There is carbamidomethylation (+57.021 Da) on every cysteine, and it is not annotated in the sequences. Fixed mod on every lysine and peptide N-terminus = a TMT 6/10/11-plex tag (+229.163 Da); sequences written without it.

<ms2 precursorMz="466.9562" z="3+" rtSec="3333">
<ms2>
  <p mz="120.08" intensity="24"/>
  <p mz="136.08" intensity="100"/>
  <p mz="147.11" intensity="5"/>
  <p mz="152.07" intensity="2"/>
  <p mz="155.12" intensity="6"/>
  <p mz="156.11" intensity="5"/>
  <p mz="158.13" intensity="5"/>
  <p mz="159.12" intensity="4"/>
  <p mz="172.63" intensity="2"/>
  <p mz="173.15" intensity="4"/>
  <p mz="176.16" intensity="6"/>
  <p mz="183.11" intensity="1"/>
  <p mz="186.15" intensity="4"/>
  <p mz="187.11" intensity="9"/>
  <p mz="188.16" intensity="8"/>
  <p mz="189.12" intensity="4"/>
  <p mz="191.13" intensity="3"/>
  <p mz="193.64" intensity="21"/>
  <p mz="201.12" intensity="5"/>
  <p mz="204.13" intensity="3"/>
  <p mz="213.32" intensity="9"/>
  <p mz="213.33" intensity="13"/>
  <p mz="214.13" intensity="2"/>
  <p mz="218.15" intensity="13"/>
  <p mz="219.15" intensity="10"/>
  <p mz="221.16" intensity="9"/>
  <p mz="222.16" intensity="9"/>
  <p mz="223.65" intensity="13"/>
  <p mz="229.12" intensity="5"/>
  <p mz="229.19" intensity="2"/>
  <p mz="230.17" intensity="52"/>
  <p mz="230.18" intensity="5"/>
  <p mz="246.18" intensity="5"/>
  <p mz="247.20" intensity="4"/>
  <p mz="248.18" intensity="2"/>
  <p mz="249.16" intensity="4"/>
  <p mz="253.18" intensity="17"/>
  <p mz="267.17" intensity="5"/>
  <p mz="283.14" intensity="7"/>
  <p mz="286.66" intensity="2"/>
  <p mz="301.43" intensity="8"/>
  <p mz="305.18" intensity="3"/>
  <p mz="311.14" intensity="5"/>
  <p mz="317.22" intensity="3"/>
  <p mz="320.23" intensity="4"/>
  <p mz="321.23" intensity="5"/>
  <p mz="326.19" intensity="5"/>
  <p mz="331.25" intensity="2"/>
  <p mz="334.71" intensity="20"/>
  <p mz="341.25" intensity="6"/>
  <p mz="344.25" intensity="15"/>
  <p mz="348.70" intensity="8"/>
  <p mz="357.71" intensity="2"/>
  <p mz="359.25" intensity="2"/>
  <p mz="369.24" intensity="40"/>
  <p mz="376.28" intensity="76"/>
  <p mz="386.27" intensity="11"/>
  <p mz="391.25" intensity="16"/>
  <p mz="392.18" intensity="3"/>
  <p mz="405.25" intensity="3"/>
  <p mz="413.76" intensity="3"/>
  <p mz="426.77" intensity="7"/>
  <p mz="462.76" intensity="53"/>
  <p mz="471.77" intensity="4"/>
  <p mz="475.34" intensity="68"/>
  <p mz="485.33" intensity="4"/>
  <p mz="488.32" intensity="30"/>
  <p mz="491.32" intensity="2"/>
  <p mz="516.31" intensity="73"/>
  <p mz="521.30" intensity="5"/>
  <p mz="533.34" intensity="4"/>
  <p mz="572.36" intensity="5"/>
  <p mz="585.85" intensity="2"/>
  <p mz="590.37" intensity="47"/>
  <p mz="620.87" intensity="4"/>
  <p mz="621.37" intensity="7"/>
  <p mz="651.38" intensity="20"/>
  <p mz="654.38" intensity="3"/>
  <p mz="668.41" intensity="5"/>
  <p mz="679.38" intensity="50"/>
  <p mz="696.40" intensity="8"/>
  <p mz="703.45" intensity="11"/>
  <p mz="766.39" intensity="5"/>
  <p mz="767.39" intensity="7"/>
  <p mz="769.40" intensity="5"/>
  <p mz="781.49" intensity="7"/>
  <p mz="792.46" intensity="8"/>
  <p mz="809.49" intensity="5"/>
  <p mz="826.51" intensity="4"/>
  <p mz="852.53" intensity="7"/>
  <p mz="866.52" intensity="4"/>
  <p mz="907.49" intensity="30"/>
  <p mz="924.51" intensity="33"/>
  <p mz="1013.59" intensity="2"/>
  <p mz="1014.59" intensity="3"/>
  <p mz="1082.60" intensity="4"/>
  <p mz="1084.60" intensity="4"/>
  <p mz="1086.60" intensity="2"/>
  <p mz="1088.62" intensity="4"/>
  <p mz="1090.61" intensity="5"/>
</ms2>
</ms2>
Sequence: RFYLDVK (0.99)
Modifications: only the fixed ones; Molecular formula: C61[13C]8H109N13[15N]2O15; Monoisotopic mass: 1397.8437 Da; Precursor mass error: +2.2 ppm; Share of listed intensity explained: 62%; Backbone bonds with an ion: 6 of 6; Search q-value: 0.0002; Precursor neutral mass: 1397.847 Da
Labelled peaks:
* 120.08 = immonium F
* 136.08 = immonium Y
* 193.64 = b1^2
* 201.12 = internal LD-CO
* 229.12 = internal LD
* 230.17 = tag ion
* 267.17 = b2^2
* 283.14 = internal FY-CO
* 311.14 = internal FY
* 348.70 = b3^2
* 359.25 = y1-NH3
* 376.28 = y1
* 386.27 = b1
* 392.18 = internal YLD
* 405.25 = b4^2
* 462.76 = b5^2
* 475.34 = y2
* 516.31 = b2-NH3
* 533.34 = b2
* 572.36 = y3-H2O
* 590.37 = y3
* 668.41 = a3
* 679.38 = b3-NH3
* 696.40 = b3
* 703.45 = y4
* 781.49 = a4
* 792.46 = b4-NH3
* 809.49 = b4
* 866.52 = y5
* 907.49 = b5-NH3
* 924.51 = b5
* 1013.59 = y6

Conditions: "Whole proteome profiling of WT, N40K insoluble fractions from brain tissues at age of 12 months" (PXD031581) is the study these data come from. Sample origin: Mus musculus. Hippocampus extracted with RIPA; insoluble pellet in 8 M urea/2% SDS, in-gel digestion, TMT labeling, basic pH RP-HPLC into 80 fractions, 2.5 h C18 nanoLC gradient, Q Exactive HF data-dependent MS/MS. Recorded for this sample: run type: fraction series; material: hippocampus; time: 12 months of age; extract: RIPA-insoluble fraction (8 M urea, 2% SDS); tmt mix: wild type and N40K transgenic; fraction: 28. The peptides come from proteins digested with trypsin. The instrument in this experiment was Q Exactive HF; ions were fragmented by HCD.